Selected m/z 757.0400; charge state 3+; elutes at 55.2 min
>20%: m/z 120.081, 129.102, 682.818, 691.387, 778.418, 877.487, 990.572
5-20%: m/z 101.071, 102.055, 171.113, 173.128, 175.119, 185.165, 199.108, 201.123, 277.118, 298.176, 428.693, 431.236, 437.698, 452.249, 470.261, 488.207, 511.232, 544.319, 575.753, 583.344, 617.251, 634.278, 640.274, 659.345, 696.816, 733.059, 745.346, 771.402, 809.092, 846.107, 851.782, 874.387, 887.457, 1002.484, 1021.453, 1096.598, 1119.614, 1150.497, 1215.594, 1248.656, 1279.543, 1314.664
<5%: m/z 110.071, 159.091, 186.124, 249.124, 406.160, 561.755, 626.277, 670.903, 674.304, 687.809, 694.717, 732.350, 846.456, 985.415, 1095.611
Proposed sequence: SERDEKEFEELVSFIQQR
Match confidence: 99%
Precursor error: -1.8 ppm; Share of listed intensity explained: 60%; Bond coverage: 13 of 17; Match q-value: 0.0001; Organism: Homo sapiens; Neutral mass: 2268.098 Da; Order not shown by the fragments: S1-D4
Peak annotations:
y1: 175.119
y3: 431.236
y4: 544.319
y5: 691.387
y6: 778.418
y7: 877.487
y8: 990.572
y9: 1119.614
y10: 1248.656
b4: 488.207
b5: 617.251
b6: 745.346
b7: 874.387
b7²⁺: 437.698
b8: 1021.453
b8²⁺: 511.232
b9: 1150.497
b9²⁺: 575.753
b10: 1279.543
b10²⁺: 640.274
b11²⁺: 696.816
b7-H2O²⁺: 428.693
b11-H2O²⁺: 687.809
int. EF-CO: 249.124
int. EF: 277.118
int. EFE: 406.160
immonium Q: 101.071
immonium E: 102.055
immonium F: 120.081

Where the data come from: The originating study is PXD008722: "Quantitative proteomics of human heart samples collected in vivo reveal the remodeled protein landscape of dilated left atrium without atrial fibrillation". The sample was taken from Homo sapiens. Sample details: material: right atrium biopsy; clinical group: mitral valve regurgitation; fraction: 4. Digestion of the proteins employed trypsin. Peptides were fragmented with HCD and the spectra were recorded on Q Exactive.